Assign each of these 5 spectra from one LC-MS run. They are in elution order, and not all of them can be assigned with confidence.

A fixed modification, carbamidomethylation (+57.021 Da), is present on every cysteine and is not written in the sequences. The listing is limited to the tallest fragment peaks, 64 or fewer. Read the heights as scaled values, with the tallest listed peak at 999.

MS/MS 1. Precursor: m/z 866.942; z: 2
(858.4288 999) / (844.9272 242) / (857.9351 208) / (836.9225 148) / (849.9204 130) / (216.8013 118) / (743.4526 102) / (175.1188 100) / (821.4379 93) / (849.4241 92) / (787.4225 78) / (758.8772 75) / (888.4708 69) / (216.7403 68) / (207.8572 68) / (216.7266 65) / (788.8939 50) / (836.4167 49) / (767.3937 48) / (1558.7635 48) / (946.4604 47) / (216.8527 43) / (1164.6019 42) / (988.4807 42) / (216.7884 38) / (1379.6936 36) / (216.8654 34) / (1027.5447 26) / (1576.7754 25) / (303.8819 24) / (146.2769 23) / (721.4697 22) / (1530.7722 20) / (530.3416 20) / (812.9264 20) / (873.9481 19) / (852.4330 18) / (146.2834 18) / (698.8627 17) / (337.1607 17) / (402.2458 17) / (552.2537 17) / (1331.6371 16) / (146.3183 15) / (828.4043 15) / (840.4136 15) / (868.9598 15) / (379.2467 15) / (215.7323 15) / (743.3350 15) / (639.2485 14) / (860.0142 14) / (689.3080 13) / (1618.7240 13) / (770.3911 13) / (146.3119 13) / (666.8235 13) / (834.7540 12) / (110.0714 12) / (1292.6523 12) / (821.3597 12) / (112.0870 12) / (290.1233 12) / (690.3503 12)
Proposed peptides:
1) AQHSQHRTPCKGGIR, probability 0.99
Theoretical neutral mass: 1731.8700 Da; Neutral mass: 1731.869 Da; Order not shown by the fragments: A1-Q2, S4-Q5, P9-C10, G12-I14
Assignments:
(858.4288 999) <parent-NH3++> / (844.9272 242) <?> / (857.9351 208) <parent-H2O++> / (836.9225 148) <?> / (849.9204 130) <?> / (216.8013 118) <?> / (743.4526 102) <?> / (175.1188 100) <y1> / (821.4379 93) <?> / (849.4241 92) <?> / (787.4225 78) <y7> / (758.8772 75) <y13-NH3++> / (888.4708 69) <y8> / (216.7403 68) <?> / (207.8572 68) <?> / (216.7266 65) <?> / (788.8939 50) <?> / (836.4167 49) <?> / (767.3937 48) <y13++> / (1558.7635 48) <b14> / (946.4604 47) <b8> / (216.8527 43) <?> / (1164.6019 42) <y10-NH3> / (988.4807 42) <?> / (216.7884 38) <?> / (1379.6936 36) <y12-NH3> / (216.8654 34) <?> / (1027.5447 26) <y9-NH3> / (1576.7754 25) <?> / (303.8819 24) <?> / (146.2769 23) <?> / (721.4697 22) <?> / (1530.7722 20) <a14> / (530.3416 20) <y5> / (812.9264 20) <?> / (873.9481 19) <?> / (852.4330 18) <?> / (146.2834 18) <?> / (698.8627 17) <y12++> / (337.1607 17) <b3> / (402.2458 17) <y4> / (552.2537 17) <b5> / (1331.6371 16) <b11> / (146.3183 15) <?> / (828.4043 15) <?> / (840.4136 15) <?> / (868.9598 15) <?> / (379.2467 15) <?> / (215.7323 15) <?> / (743.3350 15) <?> / (639.2485 14) <?> / (860.0142 14) <?> / (689.3080 13) <b6> / (1618.7240 13) <?> / (770.3911 13) <y7-NH3> / (146.3119 13) <?> / (666.8235 13) <?> / (834.7540 12) <?> / (110.0714 12) <H immonium> / (1292.6523 12) <y11-NH3> / (821.3597 12) <?> / (112.0870 12) <R-NH3 immonium> / (290.1233 12) <?> / (690.3503 12) <y12-NH3++>

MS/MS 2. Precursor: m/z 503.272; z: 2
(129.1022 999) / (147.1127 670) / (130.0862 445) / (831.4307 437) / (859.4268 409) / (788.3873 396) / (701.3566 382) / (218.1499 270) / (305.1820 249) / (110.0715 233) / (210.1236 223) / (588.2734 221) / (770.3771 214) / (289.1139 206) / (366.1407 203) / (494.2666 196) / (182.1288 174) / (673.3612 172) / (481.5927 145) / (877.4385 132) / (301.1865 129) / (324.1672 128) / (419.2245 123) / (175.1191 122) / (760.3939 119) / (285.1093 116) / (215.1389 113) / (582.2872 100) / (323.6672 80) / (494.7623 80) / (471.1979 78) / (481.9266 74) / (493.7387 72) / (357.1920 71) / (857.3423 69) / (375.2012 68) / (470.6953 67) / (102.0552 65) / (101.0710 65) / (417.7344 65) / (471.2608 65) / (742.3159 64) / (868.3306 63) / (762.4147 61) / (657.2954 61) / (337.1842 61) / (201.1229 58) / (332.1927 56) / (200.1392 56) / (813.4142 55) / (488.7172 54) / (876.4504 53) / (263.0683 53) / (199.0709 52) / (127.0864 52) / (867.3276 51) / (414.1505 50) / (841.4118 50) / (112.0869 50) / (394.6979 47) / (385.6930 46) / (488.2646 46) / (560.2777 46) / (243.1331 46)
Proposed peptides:
1) SGRESALSAK, probability 0.90
Theoretical neutral mass: 1004.5251 Da; From protein: von Willebrand factor A domain-containing protein 1 (VWA1, Q6PCB0); Location: 409-418; Neutral mass: 1004.529 Da; Order not shown by the fragments: S1-A6
Assignments:
(129.1022 999) <y1-H2O> / (147.1127 670) <y1> / (130.0862 445) <y1-NH3> / (831.4307 437) <a9> / (859.4268 409) <b9> / (788.3873 396) <b8> / (701.3566 382) <b7> / (218.1499 270) <y2> / (305.1820 249) <y3> / (110.0715 233) <?> / (210.1236 223) <?> / (588.2734 221) <b6> / (770.3771 214) <b8-H2O> / (289.1139 206) <?> / (366.1407 203) <?> / (494.2666 196) <parent-H2O++> / (182.1288 174) <?> / (673.3612 172) <a7> / (481.5927 145) <?> / (877.4385 132) <?> / (301.1865 129) <?> / (324.1672 128) <?> / (419.2245 123) <?> / (175.1191 122) <?> / (760.3939 119) <a8> / (285.1093 116) <?> / (215.1389 113) <?> / (582.2872 100) <?> / (323.6672 80) <?> / (494.7623 80) <?> / (471.1979 78) <?> / (481.9266 74) <?> / (493.7387 72) <?> / (357.1920 71) <?> / (857.3423 69) <?> / (375.2012 68) <?> / (470.6953 67) <?> / (102.0552 65) <E immonium> / (101.0710 65) <?> / (417.7344 65) <?> / (471.2608 65) <?> / (742.3159 64) <?> / (868.3306 63) <?> / (762.4147 61) <?> / (657.2954 61) <?> / (337.1842 61) <?> / (201.1229 58) <y2-NH3> / (332.1927 56) <?> / (200.1392 56) <y2-H2O> / (813.4142 55) <?> / (488.7172 54) <?> / (876.4504 53) <?> / (263.0683 53) <?> / (199.0709 52) <?> / (127.0864 52) <?> / (867.3276 51) <?> / (414.1505 50) <?> / (841.4118 50) <b9-H2O> / (112.0869 50) <R-NH3 immonium> / (394.6979 47) <b8++> / (385.6930 46) <b8-H2O++> / (488.2646 46) <?> / (560.2777 46) <a6> / (243.1331 46) <?>

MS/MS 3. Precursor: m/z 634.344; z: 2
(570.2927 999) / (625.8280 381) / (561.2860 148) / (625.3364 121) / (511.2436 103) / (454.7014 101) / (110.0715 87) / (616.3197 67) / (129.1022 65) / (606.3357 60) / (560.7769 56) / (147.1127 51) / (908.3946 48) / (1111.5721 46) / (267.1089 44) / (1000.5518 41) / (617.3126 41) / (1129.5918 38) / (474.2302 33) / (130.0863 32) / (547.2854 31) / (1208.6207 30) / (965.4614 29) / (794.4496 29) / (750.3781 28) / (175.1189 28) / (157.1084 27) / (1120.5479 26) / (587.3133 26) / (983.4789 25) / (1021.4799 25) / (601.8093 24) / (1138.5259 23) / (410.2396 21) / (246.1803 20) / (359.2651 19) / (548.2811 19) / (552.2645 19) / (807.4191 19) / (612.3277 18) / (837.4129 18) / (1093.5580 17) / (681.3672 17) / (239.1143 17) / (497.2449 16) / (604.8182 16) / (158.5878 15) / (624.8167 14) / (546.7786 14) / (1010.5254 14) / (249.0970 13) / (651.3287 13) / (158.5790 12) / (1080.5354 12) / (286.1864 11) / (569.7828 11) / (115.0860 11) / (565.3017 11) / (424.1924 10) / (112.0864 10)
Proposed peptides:
1) RTSEIYSQRK, probability 0.99
Theoretical neutral mass: 1266.6680 Da; From protein: Nebulette (NEBL, O76041); Location: 550-559; Neutral mass: 1266.673 Da; Order not shown by the fragments: S3-E4
Assignments:
(570.2927 999) <b5-NH3> / (625.8280 381) <parent-NH3++> / (561.2860 148) <b9++> / (625.3364 121) <parent-H2O++> / (511.2436 103) <?> / (454.7014 101) <?> / (110.0715 87) <?> / (616.3197 67) <?> / (129.1022 65) <y1-H2O> / (606.3357 60) <?> / (560.7769 56) <?> / (147.1127 51) <y1> / (908.3946 48) <?> / (1111.5721 46) <y9> / (267.1089 44) <?> / (1000.5518 41) <?> / (617.3126 41) <?> / (1129.5918 38) <?> / (474.2302 33) <b4> / (130.0863 32) <y1-NH3> / (547.2854 31) <y9-H2O++> / (1208.6207 30) <?> / (965.4614 29) <b8> / (794.4496 29) <y6> / (750.3781 28) <b6> / (175.1189 28) <?> / (157.1084 27) <?> / (1120.5479 26) <?> / (587.3133 26) <b5> / (983.4789 25) <?> / (1021.4799 25) <?> / (601.8093 24) <?> / (1138.5259 23) <?> / (410.2396 21) <?> / (246.1803 20) <?> / (359.2651 19) <?> / (548.2811 19) <?> / (552.2645 19) <?> / (807.4191 19) <?> / (612.3277 18) <?> / (837.4129 18) <b7> / (1093.5580 17) <y9-H2O> / (681.3672 17) <y5> / (239.1143 17) <?> / (497.2449 16) <?> / (604.8182 16) <?> / (158.5878 15) <?> / (624.8167 14) <?> / (546.7786 14) <?> / (1010.5254 14) <y8> / (249.0970 13) <?> / (651.3287 13) <?> / (158.5790 12) <?> / (1080.5354 12) <?> / (286.1864 11) <y2-NH3> / (569.7828 11) <?> / (115.0860 11) <?> / (565.3017 11) <?> / (424.1924 10) <?> / (112.0864 10) <R-NH3 immonium>

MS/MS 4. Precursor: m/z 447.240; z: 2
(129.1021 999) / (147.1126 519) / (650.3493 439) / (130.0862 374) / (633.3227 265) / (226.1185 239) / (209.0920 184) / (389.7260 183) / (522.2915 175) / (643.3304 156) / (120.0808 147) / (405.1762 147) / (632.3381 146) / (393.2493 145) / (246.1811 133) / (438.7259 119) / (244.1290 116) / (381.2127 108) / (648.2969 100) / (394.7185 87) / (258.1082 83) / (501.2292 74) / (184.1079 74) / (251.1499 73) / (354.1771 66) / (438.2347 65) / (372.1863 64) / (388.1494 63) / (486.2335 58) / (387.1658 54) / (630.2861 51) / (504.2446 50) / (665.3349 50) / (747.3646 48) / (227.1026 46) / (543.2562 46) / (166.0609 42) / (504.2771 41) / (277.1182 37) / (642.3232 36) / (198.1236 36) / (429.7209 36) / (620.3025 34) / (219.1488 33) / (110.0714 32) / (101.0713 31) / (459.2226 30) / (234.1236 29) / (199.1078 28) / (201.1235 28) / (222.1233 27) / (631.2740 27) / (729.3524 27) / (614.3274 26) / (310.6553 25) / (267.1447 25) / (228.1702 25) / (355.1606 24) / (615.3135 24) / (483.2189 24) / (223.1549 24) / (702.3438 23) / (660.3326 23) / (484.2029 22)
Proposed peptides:
1) KENEFVK, probability 0.75
2) KNEEFVK, probability 0.15
3) EKNEFVK, probability 0.10
The peaks leave doubt about the order of one residue pair.
Neutral mass: 892.465 Da
Assignments (first sequence):
(129.1021 999) <y1-H2O> / (147.1126 519) <y1> / (650.3493 439) <?> / (130.0862 374) <y1-NH3> / (633.3227 265) <?> / (226.1185 239) <?> / (209.0920 184) <?> / (389.7260 183) <?> / (522.2915 175) <y4> / (643.3304 156) <?> / (120.0808 147) <F immonium> / (405.1762 147) <?> / (632.3381 146) <?> / (393.2493 145) <y3> / (246.1811 133) <y2> / (438.7259 119) <parent-NH3++> / (244.1290 116) <?> / (381.2127 108) <?> / (648.2969 100) <b5> / (394.7185 87) <?> / (258.1082 83) <?> / (501.2292 74) <b4> / (184.1079 74) <?> / (251.1499 73) <?> / (354.1771 66) <b3-H2O> / (438.2347 65) <parent-H2O++> / (372.1863 64) <b3> / (388.1494 63) <?> / (486.2335 58) <?> / (387.1658 54) <?> / (630.2861 51) <b5-H2O> / (504.2446 50) <?> / (665.3349 50) <?> / (747.3646 48) <b6> / (227.1026 46) <?> / (543.2562 46) <?> / (166.0609 42) <?> / (504.2771 41) <y4-H2O> / (277.1182 37) <?> / (642.3232 36) <?> / (198.1236 36) <?> / (429.7209 36) <?> / (620.3025 34) <a5> / (219.1488 33) <?> / (110.0714 32) <?> / (101.0713 31) <?> / (459.2226 30) <?> / (234.1236 29) <?> / (199.1078 28) <?> / (201.1235 28) <?> / (222.1233 27) <?> / (631.2740 27) <b5-NH3> / (729.3524 27) <b6-H2O> / (614.3274 26) <?> / (310.6553 25) <?> / (267.1447 25) <?> / (228.1702 25) <y2-H2O> / (355.1606 24) <b3-NH3> / (615.3135 24) <?> / (483.2189 24) <b4-H2O> / (223.1549 24) <?> / (702.3438 23) <?> / (660.3326 23) <?> / (484.2029 22) <b4-NH3>

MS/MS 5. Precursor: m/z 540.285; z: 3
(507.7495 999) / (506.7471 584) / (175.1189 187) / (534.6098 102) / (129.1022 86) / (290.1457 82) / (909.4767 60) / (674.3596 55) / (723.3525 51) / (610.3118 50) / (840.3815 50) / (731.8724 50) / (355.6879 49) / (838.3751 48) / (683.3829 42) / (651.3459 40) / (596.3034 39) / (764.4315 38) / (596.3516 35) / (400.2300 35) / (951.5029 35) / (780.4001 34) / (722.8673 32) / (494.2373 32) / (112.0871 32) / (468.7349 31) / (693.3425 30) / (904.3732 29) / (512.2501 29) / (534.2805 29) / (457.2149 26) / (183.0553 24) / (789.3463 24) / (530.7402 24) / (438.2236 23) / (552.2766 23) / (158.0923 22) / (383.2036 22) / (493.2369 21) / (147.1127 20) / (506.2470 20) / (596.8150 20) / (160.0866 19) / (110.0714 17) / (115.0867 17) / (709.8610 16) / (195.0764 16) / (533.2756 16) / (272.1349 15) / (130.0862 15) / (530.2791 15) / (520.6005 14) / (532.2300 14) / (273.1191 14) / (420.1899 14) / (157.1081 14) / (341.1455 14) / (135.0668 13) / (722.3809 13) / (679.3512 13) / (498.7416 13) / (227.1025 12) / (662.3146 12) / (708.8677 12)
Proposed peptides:
1) RDAGGPRPESPVPAGR, probability 0.99
Theoretical neutral mass: 1617.8336 Da; From protein: Phosphatidylserine synthase 2 (PTDSS2, Q9BVG9); Location: 7-22; Neutral mass: 1617.833 Da; Order not shown by the fragments: A3-G5, P6-R7, P8-E9, P11-V12, P13-G15
Assignments:
(507.7495 999) <?> / (506.7471 584) <?> / (175.1189 187) <y1> / (534.6098 102) <parent-NH3+++> / (129.1022 86) <?> / (290.1457 82) <?> / (909.4767 60) <y9> / (674.3596 55) <y14++> / (723.3525 51) <y15-NH3++> / (610.3118 50) <b12++> / (840.3815 50) <?> / (731.8724 50) <y15++> / (355.6879 49) <b7++> / (838.3751 48) <?> / (683.3829 42) <y7> / (651.3459 40) <?> / (596.3034 39) <?> / (764.4315 38) <?> / (596.3516 35) <y6> / (400.2300 35) <y4> / (951.5029 35) <?> / (780.4001 34) <?> / (722.8673 32) <b15++> / (494.2373 32) <?> / (112.0871 32) <R-NH3 immonium> / (468.7349 31) <b9++> / (693.3425 30) <b7-NH3> / (904.3732 29) <?> / (512.2501 29) <b10++> / (534.2805 29) <parent-H2O+++> / (457.2149 26) <b5> / (183.0553 24) <?> / (789.3463 24) <?> / (530.7402 24) <?> / (438.2236 23) <?> / (552.2766 23) <?> / (158.0923 22) <y1-NH3> / (383.2036 22) <y4-NH3> / (493.2369 21) <?> / (147.1127 20) <?> / (506.2470 20) <?> / (596.8150 20) <?> / (160.0866 19) <?> / (110.0714 17) <?> / (115.0867 17) <?> / (709.8610 16) <?> / (195.0764 16) <?> / (533.2756 16) <?> / (272.1349 15) <b2> / (130.0862 15) <?> / (530.2791 15) <?> / (520.6005 14) <?> / (532.2300 14) <?> / (273.1191 14) <?> / (420.1899 14) <?> / (157.1081 14) <y1-H2O> / (341.1455 14) <?> / (135.0668 13) <?> / (722.3809 13) <?> / (679.3512 13) <?> / (498.7416 13) <?> / (227.1025 12) <?> / (662.3146 12) <?> / (708.8677 12) <?>

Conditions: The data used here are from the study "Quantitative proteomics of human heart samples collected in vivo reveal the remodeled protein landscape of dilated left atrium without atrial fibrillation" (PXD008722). organism=Homo sapiens. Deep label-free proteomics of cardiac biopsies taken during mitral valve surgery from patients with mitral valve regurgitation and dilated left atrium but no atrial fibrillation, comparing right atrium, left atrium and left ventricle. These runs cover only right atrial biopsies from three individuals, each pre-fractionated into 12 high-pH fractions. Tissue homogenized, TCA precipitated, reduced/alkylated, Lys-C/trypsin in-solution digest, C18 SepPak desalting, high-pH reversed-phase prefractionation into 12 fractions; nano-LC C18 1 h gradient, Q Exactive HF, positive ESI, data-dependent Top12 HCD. Sample conditions: material: right atrium biopsy; clinical group: mitral valve regurgitation; fraction: 8. Digestion protease: trypsin. The peptide ions were fragmented by HCD.